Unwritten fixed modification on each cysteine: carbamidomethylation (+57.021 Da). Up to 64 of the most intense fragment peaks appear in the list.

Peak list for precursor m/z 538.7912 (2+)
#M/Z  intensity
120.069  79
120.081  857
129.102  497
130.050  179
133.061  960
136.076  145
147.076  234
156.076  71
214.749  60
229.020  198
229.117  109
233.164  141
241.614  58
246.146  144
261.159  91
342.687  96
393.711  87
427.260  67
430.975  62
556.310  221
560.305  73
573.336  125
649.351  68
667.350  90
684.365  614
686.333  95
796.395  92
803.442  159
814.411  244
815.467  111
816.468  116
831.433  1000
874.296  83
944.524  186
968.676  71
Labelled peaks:
120.081	imm F
133.061	y1
229.117	y2-NH3
233.164	FL-CO internal
246.146	y2
261.159	FL internal
342.687	b6^2
427.260	b4
556.310	b5
667.350	b6-NH3
684.365	b6
803.442	a7
814.411	b7-NH3
831.433	b7
944.524	b8
Proposed peptides:
#1 KQVAEQFLN | tentative
#2 KQGLEQFIN | doubtful
More than one peptide fits the precursor and some of the fragments.
Precursor neutral mass: 1075.568 Da

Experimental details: The sample was prepared from Homo sapiens. The sample: material: frontal cortex; clinical group: Alzheimer's disease. The digestion used Lys-N. Acquired on Orbitrap Eclipse with HCD.